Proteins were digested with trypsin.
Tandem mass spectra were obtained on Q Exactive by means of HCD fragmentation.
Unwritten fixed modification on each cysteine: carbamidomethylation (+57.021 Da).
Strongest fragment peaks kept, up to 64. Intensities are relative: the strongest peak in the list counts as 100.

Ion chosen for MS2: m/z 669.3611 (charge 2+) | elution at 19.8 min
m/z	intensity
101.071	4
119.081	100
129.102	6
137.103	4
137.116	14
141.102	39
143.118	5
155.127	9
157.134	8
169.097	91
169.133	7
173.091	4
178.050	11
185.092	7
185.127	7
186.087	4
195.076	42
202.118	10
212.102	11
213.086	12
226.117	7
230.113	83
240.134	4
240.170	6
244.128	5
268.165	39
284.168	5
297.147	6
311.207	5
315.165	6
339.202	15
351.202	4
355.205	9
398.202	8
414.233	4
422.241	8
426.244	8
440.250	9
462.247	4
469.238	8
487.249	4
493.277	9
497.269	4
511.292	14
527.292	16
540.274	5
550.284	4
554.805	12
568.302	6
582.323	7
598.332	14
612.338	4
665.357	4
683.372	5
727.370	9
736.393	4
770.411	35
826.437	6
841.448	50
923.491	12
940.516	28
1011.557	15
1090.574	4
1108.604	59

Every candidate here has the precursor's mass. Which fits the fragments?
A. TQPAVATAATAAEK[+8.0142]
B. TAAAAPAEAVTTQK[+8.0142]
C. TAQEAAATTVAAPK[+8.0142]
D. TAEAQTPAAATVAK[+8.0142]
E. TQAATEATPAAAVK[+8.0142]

The answer is A. The counts of b and y ions that match are 16 for A, 4 for B, 2 for C, 2 for D and 4 for E.

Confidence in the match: very strong
Assigned peaks: 101.07 (Imm-Q); 137.12 (y(1)-H2O+); 141.10 (internal-PA-CO); 155.13 (y(1)+); 169.10 (internal-PA); 173.09 (internal-AT); 202.12 (a(2)+); 212.10 (b(2)-H2O+); 213.09 (b(2)-NH3+); 226.12 (internal-QP); 230.11 (b(2)+); 244.13 (internal-ATA); 268.17 (internal-PAV); 284.17 (y(2)+); 315.17 (internal-ATAA); 339.20 (internal-PAVA); 355.21 (y(3)+); 398.20 (b(4)+); 426.24 (y(4)+); 440.25 (internal-PAVAT); 462.25 (y(10)-NH3++); 497.27 (b(5)+); 527.29 (y(5)+); 554.81 (y(12)++); 568.30 (b(6)+); 598.33 (y(6)+); 770.41 (y(8)+); 841.45 (y(9)+); 923.49 (y(10)-NH3+); 940.52 (y(10)+); 1011.56 (y(11)+); 1108.60 (y(12)+)